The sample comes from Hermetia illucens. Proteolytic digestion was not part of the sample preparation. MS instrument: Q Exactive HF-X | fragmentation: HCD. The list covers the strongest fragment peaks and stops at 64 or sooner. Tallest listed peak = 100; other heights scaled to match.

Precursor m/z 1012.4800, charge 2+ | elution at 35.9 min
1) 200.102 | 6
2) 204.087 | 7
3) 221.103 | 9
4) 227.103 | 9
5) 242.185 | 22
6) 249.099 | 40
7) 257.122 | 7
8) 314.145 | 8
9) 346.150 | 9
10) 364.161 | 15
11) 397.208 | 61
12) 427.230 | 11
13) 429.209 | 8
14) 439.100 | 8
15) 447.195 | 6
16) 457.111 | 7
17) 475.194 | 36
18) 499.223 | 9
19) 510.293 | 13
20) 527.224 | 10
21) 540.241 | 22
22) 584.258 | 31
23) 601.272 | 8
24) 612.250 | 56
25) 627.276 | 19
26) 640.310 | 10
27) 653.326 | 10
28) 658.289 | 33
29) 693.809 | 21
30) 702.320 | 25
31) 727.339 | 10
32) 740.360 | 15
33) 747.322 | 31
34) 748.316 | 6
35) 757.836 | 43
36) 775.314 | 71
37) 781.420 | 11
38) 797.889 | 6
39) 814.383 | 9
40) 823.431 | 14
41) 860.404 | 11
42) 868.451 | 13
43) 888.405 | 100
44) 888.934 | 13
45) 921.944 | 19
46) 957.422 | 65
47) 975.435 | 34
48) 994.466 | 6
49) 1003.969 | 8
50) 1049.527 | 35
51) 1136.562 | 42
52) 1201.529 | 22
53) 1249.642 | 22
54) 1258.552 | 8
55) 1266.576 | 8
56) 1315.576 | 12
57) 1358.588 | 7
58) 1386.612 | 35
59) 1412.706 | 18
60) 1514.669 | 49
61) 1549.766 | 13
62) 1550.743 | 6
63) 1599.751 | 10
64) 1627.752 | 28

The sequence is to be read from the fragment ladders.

The precursor is at m/z 1012.4800, its charge is 2+, and its neutral mass is 2022.945 Da.

Reading the y ions from the C-terminus, with water plus a proton (19.018) as the start:
y(n) 397.208: +378.190 = unidentified residues
y(n) 510.293: +113.085 = L/I
y(n) 823.431: +313.138 = unidentified residues
y(n) 1049.527: +226.096 = maybe E + P; order not shown
y(n) 1136.562: +87.035 = S
y(n) 1249.642: +113.080 = L/I
y(n) 1412.706: +163.064 = Y
y(n) 1549.766: +137.060 = H
From the last y ion up to MH+: 474.19 = unidentified residues

Start at 1.007 (a proton) and follow the b series from the N-terminus:
b2 249.099: +248.092 = maybe M(+15.99) + T; order not shown
b3 346.150: +97.051 = P
b4 475.194: +129.044 = E
b5 612.250: +137.056 = H
b6 775.314: +163.064 = Y
b7 888.405: +113.091 = L/I
b8 975.435: +87.030 = S
b10 1201.529: +226.094 = maybe E + P; order not shown
b11 1258.552: +57.023 = G
b12 1315.576: +57.024 = G
b13 1386.612: +71.036 = A
b14 1514.669: +128.057 = Q
b15 1627.752: +113.083 = L/I
How far from the last b ion to MH+ minus water? 378.19 = unidentified residues

These steps get as far as [248.092]PEHYLS[226.094]GGAQL[378.190], leaving the gaps open. Leu and Ile weigh the same, so both are written L.

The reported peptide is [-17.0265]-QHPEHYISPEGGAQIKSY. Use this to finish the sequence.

248.092 = [-17.0265]-QH (calculated 248.091)
226.094 = PE (calculated 226.095)
378.190 = KSY (calculated 378.190)
The whole peptide comes to 2022.944 Da, against 2022.945 measured.

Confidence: confident, 99%
Assignments: 200.10: int. AQ; 221.10: a(2); 227.10: int. PE; 242.19: int. IK; 249.10: b(2); 257.12: int. GAQ; 314.15: int. GGAQ; 346.15: b(3); 364.16: int. HPE; 397.21: y(3); 475.19: b(4); 510.29: y(4); 527.22: int. PEHY; 540.24: int. PEGGAQ; 584.26: a(5); 601.27: b(10)^2; 612.25: b(5); 640.31: int. PEHYI; 658.29: b(12)^2; 693.81: b(13)^2; 727.34: int. PEHYIS; 747.32: a(6); 757.84: b(14)^2; 775.31: b(6); 814.38: b(15)^2; 823.43: y(8); 860.40: a(7); 888.41: b(7); 921.94: b(17)^2; 957.42: b(8)-18; 975.44: b(8); 1003.97: p-17^2; 1049.53: y(10); 1136.56: y(11); 1201.53: b(10); 1249.64: y(12); 1258.55: b(11); 1315.58: b(12); 1386.61: b(13); 1412.71: y(13); 1514.67: b(14); 1549.77: y(14); 1599.75: a(15); 1627.75: b(15)